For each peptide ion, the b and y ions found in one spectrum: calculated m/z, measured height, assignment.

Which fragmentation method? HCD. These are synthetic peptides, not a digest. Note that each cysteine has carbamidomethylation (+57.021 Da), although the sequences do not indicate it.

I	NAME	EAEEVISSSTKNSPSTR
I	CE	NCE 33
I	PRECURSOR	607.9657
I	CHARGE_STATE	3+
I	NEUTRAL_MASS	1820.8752
peak | Peak m/z | norm. int. | Annotation
----- | ----- | ----- | -----
1 | 175.119 | 14 | y1
2 | 201.087 | 19 | b2
3 | 330.130 | 11 | b3
4 | 395.214 | 8 | y7++
5 | 445.738 | 6 | y8++
6 | 460.251 | 25 | y4
7 | 489.254 | 14 | y9++
8 | 532.770 | 35 | y10++
9 | 547.283 | 23 | y5
10 | 576.286 | 100 | y11++
11 | 632.828 | 97 | y12++
12 | 661.326 | 47 | y6
13 | 682.362 | 49 | y13++
14 | 746.884 | 25 | y14++
15 | 789.421 | 21 | y7
16 | 811.405 | 21 | y15++
17 | 846.924 | 4 | y16++
18 | 890.469 | 16 | y8
19 | 977.501 | 13 | y9
20 | 1064.533 | 14 | y10
21 | 1151.565 | 31 | y11
22 | 1264.649 | 9 | y12

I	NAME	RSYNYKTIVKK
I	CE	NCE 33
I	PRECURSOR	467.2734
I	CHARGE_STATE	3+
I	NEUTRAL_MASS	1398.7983
peak | Peak m/z | norm. int. | Annotation
----- | ----- | ----- | -----
1 | 147.113 | 62 | y1
2 | 244.140 | 7 | b2
3 | 275.208 | 39 | y2
4 | 294.708 | 3 | y5++
5 | 358.755 | 3 | y6++
6 | 374.276 | 25 | y3
7 | 406.706 | 4 | b6++
8 | 407.204 | 33 | b3
9 | 457.230 | 40 | b7++
10 | 487.360 | 18 | y4
11 | 513.772 | 14 | b8++
12 | 521.247 | 100 | b4
13 | 563.306 | 6 | b9++
14 | 588.408 | 68 | y5
15 | 627.354 | 16 | b10++
16 | 684.310 | 70 | b5
17 | 716.503 | 17 | y6
18 | 812.405 | 41 | b6
19 | 913.453 | 15 | b7
20 | 1026.537 | 13 | b8
21 | 1125.605 | 14 | b9

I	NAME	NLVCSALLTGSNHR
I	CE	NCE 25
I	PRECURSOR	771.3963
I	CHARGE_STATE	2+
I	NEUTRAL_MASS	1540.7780
peak | Peak m/z | norm. int. | Annotation
----- | ----- | ----- | -----
1 | 175.119 | 22 | y1
2 | 228.134 | 55 | b2
3 | 327.203 | 58 | b3
4 | 487.233 | 8 | b4
5 | 513.253 | 7 | y4
6 | 570.274 | 50 | y5
7 | 608.299 | 35 | y11++
8 | 645.302 | 10 | b6
9 | 657.833 | 94 | y12++
10 | 671.322 | 71 | y6
11 | 714.375 | 13 | y13++
12 | 758.387 | 14 | b7
13 | 784.406 | 69 | y7
14 | 897.490 | 44 | y8
15 | 968.527 | 19 | y9
16 | 1055.559 | 40 | y10
17 | 1215.590 | 100 | y11
18 | 1314.658 | 23 | y12

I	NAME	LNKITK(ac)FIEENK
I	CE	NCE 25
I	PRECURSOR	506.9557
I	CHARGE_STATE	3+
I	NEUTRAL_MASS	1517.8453
peak | Peak m/z | norm. int. | Annotation
----- | ----- | ----- | -----
1 | 147.113 | 3 | y1
2 | 228.134 | 7 | b2
3 | 261.156 | 11 | y2
4 | 316.666 | 8 | y5++
5 | 356.229 | 6 | b3
6 | 370.737 | 18 | b6++
7 | 390.198 | 14 | y3
8 | 444.271 | 14 | b7++
9 | 469.313 | 5 | b4
10 | 475.253 | 11 | y7++
11 | 500.813 | 4 | b8++
12 | 519.241 | 52 | y4
13 | 525.777 | 5 | y8++
14 | 565.334 | 2 | b9++
15 | 570.361 | 7 | b5
16 | 582.319 | 2 | y9++
17 | 629.856 | 1 | b10++
18 | 632.325 | 46 | y5
19 | 646.366 | 39 | y10++
20 | 686.877 | 1 | b11++
21 | 703.388 | 100 | y11++
22 | 740.466 | 15 | b6
23 | 779.393 | 37 | y6
24 | 887.535 | 18 | b7
25 | 949.499 | 3 | y7
26 | 1000.619 | 2 | b8
27 | 1050.547 | 5 | y8
28 | 1163.631 | 4 | y9

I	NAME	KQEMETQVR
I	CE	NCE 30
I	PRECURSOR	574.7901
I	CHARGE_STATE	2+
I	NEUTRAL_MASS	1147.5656
peak | Peak m/z | norm. int. | Annotation
----- | ----- | ----- | -----
1 | 175.119 | 22 | y1
2 | 257.161 | 10 | b2
3 | 274.187 | 2 | y2
4 | 386.203 | 3 | b3
5 | 503.294 | 19 | y4
6 | 632.336 | 17 | y5
7 | 763.377 | 34 | y6
8 | 892.419 | 100 | y7
9 | 1020.478 | 68 | y8